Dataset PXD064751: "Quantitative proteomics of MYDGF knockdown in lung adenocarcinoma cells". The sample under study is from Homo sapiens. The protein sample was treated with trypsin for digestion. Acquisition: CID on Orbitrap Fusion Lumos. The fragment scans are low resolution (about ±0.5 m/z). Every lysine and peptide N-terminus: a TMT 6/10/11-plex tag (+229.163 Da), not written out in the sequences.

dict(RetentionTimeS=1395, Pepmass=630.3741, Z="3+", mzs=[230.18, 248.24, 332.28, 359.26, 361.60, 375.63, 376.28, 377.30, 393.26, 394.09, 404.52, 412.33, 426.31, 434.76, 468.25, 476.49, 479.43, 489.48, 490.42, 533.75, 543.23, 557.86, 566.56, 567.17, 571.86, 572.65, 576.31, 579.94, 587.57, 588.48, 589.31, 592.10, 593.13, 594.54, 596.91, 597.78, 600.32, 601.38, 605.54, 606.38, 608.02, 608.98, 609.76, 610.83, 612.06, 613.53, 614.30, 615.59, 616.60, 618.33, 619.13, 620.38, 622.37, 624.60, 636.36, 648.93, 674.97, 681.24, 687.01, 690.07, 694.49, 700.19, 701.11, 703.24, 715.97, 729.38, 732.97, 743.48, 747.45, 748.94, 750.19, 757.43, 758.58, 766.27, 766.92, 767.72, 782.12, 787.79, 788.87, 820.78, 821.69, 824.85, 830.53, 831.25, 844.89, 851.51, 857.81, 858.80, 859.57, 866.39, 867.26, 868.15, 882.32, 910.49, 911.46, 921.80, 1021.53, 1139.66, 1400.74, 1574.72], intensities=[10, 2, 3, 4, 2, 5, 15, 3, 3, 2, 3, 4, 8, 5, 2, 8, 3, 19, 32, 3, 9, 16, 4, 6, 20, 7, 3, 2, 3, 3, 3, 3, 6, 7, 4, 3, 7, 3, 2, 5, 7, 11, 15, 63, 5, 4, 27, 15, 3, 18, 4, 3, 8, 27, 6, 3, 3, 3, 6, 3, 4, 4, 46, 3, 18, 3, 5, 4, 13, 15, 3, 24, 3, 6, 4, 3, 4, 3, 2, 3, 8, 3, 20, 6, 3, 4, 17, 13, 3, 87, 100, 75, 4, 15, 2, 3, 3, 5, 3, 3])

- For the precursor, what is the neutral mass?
  1888.100 Da, i.e. (m/z − 1.00728) × 3.

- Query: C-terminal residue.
  K, lysine.

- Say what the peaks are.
  376.28 is y(1) +K, 489.48 is y(2) +L, 618.33 is y(3) +E, 747.45 is y(4) +E, 910.49 is y(5) +Y, 1139.66 is y(7) +TQ, 393.26 is b(1) +Y, 851.51 is b(3) +KT, 426.31 is b(3)++, 490.42 is b(4)++ +Q, 571.86 is b(5)++ +Y, 636.36 is b(6)++ +E, 1400.74 is b(7) +E, 701.11 is b(7)++, 757.43 is b(8)++ +L, 359.26 is y(1)-NH3, 624.60 is prec-H2O+++, 377.30 is y(1) isotope, 619.13 is y(3) isotope, 911.46 is y(5) isotope

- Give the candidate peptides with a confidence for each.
  YKTQYEELK
Conf.: firm

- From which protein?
  Nucleoprotein TPR (TPR, P12270), residues 1441 to 1449.

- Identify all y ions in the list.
  y1, y2, y3, y4, y5 and y7.

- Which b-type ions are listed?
  b1, b3, b4, b5, b6, b7 and b8.